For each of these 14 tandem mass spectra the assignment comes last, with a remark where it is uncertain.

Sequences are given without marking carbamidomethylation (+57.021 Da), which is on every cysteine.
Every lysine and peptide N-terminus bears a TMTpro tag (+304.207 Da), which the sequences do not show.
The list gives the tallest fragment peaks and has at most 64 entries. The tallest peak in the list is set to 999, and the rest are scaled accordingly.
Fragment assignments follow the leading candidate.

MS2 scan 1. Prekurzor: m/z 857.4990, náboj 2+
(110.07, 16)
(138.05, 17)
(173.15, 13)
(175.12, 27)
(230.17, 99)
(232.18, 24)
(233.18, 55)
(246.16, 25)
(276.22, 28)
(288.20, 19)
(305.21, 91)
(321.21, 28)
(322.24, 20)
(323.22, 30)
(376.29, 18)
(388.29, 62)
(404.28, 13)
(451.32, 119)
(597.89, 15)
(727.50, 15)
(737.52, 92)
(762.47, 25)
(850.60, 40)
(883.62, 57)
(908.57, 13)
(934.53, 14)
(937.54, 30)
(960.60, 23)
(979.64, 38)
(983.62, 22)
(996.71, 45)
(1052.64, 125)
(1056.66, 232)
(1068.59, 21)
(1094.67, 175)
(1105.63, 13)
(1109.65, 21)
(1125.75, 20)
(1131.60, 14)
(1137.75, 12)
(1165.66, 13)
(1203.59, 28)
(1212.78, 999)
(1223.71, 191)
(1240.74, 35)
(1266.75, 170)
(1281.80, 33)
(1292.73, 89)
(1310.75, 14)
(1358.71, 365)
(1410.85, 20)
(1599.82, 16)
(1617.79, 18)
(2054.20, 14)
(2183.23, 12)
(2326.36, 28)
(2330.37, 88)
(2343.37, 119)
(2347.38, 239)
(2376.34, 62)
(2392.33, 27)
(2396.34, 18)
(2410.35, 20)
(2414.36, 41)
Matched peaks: none
Call: no peptide assigned

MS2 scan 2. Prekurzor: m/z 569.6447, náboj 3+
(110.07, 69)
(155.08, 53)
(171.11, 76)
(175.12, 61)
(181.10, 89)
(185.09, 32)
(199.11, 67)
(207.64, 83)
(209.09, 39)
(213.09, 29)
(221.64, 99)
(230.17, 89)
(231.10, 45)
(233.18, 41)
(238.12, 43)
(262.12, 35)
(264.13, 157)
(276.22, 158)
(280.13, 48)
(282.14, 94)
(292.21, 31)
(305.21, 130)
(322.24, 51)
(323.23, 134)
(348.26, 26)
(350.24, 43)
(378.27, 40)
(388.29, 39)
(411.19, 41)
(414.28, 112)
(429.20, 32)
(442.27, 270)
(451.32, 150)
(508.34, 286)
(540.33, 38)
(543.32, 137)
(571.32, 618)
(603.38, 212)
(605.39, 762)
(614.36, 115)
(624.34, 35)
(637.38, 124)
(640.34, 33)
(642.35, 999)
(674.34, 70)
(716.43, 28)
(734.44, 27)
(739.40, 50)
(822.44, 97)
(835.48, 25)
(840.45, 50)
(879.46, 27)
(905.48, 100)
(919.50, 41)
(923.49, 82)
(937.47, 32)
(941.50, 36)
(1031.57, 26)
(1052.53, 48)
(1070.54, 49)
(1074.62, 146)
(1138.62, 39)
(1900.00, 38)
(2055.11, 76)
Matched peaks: none
Call: unassigned

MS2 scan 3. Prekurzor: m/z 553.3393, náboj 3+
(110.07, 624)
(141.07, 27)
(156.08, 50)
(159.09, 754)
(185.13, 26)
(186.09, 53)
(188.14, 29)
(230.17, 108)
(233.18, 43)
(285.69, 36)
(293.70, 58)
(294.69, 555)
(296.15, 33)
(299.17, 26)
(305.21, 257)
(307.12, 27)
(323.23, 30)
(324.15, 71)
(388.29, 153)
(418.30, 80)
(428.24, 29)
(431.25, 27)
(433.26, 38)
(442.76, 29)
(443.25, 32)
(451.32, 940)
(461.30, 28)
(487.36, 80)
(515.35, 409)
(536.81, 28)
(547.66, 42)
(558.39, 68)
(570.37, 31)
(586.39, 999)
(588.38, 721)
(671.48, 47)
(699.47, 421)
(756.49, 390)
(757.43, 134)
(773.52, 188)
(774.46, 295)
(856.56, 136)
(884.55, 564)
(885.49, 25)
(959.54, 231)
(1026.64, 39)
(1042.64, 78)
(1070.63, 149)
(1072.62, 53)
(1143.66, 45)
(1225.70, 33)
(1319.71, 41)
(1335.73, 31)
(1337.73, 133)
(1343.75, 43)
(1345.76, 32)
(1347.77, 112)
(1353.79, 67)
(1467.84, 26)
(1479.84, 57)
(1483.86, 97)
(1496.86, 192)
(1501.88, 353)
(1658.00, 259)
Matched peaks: none
Call: no confident match

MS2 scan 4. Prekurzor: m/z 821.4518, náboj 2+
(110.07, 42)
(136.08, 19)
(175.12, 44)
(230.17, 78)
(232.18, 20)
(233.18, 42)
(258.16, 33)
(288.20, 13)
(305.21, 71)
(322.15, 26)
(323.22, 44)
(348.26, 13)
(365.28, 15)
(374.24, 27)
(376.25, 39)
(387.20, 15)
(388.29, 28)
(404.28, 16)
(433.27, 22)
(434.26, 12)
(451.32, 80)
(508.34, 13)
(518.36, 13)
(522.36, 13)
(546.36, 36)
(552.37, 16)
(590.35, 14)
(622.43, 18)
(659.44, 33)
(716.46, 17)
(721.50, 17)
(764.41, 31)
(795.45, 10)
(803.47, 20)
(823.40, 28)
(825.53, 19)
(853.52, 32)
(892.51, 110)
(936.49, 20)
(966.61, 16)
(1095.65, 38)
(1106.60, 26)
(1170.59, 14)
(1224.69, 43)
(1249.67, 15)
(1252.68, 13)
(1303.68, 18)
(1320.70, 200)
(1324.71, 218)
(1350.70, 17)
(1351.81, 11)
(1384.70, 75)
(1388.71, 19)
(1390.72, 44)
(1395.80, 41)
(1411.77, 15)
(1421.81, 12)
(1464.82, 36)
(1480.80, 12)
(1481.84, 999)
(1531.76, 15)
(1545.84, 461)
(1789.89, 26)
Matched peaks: none
Call: no confident match

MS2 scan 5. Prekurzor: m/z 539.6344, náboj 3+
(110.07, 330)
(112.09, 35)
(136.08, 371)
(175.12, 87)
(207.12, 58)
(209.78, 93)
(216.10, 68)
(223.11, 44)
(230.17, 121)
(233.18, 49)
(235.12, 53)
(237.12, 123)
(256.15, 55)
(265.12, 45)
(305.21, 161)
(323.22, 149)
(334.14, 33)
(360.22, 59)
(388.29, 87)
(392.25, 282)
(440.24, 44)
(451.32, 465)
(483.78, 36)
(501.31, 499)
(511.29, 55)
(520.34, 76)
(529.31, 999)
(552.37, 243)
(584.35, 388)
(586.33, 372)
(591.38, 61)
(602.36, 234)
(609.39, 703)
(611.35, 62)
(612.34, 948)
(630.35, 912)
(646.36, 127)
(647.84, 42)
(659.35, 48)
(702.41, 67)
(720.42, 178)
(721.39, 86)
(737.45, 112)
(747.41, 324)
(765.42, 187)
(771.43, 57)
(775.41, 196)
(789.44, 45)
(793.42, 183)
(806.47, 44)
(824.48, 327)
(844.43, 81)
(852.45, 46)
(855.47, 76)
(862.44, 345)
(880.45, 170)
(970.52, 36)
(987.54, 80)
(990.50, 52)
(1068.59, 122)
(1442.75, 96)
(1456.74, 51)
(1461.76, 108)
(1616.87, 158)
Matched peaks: none
Call: no confident match

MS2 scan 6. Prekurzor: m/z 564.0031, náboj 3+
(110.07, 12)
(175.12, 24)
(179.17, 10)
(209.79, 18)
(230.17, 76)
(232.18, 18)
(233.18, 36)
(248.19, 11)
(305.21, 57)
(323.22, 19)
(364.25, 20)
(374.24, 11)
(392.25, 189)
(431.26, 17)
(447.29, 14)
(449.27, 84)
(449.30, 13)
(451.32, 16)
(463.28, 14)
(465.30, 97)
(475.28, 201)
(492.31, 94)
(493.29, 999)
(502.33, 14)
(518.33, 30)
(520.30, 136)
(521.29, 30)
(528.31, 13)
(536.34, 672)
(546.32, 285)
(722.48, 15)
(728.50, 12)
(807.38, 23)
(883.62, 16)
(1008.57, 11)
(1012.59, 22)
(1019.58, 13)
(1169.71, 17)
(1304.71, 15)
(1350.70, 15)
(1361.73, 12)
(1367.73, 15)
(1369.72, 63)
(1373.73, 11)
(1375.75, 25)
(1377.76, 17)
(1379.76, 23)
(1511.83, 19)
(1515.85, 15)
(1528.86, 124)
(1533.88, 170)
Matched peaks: 451.32 = y1, 883.62 = y2, 1169.71 = y5, 521.29 = b2, 807.38 = b5, 493.29 = a2, 305.21 = tag ion
Call: TDGNDKK
Confidence: very low

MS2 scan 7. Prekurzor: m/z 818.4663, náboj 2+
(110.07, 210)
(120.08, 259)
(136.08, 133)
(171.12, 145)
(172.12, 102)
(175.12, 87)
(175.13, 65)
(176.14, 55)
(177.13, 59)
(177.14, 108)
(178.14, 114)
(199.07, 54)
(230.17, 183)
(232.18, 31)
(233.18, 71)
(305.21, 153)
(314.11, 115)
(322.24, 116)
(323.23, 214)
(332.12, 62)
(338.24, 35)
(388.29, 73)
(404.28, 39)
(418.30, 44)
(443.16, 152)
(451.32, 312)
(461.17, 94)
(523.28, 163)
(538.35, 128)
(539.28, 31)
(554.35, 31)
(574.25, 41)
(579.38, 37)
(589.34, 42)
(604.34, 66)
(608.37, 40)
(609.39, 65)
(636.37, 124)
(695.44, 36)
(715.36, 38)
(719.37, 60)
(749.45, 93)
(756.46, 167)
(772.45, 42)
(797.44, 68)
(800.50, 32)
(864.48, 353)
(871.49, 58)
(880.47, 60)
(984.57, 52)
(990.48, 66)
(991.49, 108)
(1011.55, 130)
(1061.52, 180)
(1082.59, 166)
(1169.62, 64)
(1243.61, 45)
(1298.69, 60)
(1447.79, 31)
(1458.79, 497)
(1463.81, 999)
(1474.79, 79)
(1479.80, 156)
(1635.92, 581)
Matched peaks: none
Call: unknown

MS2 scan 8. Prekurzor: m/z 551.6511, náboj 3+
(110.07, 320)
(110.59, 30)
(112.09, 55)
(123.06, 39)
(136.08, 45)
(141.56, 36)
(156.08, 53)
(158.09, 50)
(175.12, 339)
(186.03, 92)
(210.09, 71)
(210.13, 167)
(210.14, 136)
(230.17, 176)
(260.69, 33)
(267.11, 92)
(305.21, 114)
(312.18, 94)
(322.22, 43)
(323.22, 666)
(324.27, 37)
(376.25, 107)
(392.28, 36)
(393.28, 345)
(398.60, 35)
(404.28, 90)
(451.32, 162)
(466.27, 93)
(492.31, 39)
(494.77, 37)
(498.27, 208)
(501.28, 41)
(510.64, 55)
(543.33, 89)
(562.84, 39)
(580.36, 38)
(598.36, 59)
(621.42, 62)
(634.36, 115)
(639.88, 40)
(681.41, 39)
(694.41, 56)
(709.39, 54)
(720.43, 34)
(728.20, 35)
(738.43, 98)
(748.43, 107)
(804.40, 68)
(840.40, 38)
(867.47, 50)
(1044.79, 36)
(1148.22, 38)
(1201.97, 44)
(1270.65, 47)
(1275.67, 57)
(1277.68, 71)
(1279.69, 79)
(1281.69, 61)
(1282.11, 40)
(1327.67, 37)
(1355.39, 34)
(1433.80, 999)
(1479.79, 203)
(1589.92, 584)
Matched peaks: none
Call: unknown

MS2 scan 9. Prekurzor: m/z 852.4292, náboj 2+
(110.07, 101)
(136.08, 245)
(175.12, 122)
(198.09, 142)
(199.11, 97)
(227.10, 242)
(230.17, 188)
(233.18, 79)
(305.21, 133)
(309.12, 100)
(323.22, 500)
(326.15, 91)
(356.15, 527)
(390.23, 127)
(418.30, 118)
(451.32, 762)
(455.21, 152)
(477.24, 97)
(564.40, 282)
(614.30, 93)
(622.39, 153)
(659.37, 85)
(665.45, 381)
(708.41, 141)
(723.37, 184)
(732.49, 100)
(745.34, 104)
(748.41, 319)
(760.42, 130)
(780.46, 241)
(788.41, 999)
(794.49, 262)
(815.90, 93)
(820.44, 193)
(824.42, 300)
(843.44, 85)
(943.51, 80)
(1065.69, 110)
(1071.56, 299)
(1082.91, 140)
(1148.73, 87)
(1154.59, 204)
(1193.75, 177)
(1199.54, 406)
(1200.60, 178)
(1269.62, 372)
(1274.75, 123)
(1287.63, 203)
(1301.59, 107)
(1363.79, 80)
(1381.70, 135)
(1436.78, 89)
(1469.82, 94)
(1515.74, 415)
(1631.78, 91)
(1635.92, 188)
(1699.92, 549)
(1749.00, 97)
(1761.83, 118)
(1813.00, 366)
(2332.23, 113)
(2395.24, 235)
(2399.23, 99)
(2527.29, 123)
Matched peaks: none
Call: unknown

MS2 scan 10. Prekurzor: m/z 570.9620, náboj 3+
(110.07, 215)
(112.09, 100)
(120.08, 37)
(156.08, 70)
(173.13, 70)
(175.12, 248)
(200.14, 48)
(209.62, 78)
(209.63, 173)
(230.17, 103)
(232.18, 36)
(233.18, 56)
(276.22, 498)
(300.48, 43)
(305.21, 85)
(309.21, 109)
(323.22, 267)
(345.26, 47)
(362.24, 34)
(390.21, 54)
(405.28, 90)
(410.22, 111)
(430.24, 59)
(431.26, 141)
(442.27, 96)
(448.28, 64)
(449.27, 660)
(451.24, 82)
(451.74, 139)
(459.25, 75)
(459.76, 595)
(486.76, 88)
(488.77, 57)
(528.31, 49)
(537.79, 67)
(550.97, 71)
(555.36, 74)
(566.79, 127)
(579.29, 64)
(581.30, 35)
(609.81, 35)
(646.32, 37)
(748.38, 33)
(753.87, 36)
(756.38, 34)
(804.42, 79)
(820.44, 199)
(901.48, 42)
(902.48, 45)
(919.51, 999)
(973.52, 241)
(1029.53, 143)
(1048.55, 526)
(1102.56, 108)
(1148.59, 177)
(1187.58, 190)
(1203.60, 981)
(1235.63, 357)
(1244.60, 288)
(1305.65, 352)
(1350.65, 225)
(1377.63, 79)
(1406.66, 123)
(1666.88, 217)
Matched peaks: none
Call: no confident match

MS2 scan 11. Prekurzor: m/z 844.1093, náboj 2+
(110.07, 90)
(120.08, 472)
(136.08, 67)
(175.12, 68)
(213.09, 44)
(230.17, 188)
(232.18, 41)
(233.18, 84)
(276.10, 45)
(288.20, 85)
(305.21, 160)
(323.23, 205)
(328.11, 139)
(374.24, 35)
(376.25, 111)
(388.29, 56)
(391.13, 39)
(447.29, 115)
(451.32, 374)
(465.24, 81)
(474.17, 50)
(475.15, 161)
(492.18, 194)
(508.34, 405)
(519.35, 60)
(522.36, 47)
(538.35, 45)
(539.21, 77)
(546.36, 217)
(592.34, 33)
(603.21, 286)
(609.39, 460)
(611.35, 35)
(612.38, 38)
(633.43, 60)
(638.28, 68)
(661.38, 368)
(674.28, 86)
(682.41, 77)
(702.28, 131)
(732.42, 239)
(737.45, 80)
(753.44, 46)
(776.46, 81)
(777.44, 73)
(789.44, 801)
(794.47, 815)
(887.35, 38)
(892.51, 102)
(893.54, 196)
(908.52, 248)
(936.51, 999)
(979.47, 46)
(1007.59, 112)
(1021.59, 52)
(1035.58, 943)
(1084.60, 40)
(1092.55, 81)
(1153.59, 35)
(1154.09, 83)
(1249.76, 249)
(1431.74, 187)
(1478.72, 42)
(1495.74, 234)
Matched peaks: none
Call: not identified

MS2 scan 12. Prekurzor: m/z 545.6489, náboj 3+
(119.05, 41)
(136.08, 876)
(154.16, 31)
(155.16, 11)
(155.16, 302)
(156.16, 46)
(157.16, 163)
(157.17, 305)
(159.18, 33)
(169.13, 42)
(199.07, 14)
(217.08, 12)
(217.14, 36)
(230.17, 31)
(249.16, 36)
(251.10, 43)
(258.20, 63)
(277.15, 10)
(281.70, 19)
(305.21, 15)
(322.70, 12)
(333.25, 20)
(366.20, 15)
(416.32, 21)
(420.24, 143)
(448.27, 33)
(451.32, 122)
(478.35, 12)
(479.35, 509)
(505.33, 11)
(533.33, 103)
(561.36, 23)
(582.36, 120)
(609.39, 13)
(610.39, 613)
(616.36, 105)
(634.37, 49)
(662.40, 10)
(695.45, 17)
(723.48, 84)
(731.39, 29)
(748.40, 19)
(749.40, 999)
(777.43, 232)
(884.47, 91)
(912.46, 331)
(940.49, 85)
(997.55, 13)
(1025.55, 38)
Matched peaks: 451.32 = y1, 582.36 = y2, 695.45 = y3, 777.43 = b4, 940.49 = b5, 136.08 = immonium Y, 305.21 = tag ion
Call: EITEYIMK
Confidence: low

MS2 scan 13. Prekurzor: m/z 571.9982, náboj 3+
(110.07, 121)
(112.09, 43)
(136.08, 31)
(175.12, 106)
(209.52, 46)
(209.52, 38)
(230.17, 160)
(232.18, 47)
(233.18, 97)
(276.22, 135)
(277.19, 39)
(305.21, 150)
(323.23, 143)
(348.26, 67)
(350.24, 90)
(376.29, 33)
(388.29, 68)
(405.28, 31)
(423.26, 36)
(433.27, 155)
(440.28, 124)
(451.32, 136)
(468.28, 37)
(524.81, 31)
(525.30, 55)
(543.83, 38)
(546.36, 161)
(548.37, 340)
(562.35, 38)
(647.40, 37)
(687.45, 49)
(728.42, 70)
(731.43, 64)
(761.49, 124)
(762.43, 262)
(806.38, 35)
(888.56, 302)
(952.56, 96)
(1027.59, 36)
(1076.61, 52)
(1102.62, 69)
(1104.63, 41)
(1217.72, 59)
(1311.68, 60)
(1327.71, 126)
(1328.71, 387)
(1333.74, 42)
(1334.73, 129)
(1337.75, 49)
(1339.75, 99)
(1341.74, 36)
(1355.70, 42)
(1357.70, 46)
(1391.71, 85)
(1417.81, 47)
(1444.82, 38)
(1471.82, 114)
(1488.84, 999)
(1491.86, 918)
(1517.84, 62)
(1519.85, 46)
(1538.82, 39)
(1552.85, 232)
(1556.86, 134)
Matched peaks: 451.32 = y1, 548.37 = y2, 952.56 = y5, 433.27 = b1, 546.36 = b2, 647.40 = b3, 762.43 = b4, 687.45 = y3-NH3, 888.56 = y5-CH4SO, 1104.63 = y7-CH4SO, 1217.72 = y8-CH4SO, 1102.62 = b7-CH4SO, 405.28 = a1, 112.09 = immonium R-NH3, 305.21 = tag ion
Call: QLTDTM(ox)RPK
Confidence: high

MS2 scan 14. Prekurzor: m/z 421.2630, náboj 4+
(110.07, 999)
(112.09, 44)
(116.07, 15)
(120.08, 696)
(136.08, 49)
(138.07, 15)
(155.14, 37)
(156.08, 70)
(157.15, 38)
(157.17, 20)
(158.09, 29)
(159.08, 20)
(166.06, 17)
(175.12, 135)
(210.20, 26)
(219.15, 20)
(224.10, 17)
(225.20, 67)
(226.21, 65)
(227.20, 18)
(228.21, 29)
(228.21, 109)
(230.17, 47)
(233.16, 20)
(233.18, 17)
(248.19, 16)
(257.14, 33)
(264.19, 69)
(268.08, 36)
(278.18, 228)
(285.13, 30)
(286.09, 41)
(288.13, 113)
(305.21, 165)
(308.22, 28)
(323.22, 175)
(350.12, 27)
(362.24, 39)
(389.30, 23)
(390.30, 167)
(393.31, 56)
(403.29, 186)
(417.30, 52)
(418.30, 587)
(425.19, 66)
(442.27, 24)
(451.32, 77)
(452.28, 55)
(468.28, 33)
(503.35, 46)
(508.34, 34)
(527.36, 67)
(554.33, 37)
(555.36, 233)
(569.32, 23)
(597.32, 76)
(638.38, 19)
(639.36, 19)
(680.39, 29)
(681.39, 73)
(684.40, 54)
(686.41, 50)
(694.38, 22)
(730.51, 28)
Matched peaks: none
Call: none found

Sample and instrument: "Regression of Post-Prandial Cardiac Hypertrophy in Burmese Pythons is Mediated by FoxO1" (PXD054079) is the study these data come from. Biological source: Python bivittatus. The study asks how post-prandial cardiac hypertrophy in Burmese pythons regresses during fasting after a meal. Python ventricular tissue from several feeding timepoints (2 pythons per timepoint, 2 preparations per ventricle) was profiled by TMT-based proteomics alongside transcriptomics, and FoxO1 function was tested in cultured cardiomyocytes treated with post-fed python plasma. Digested with trypsin. Instrument | Q Exactive HF-X. Processing: isotope clusters collapsed and converted to charge 1; other peaks left as measured.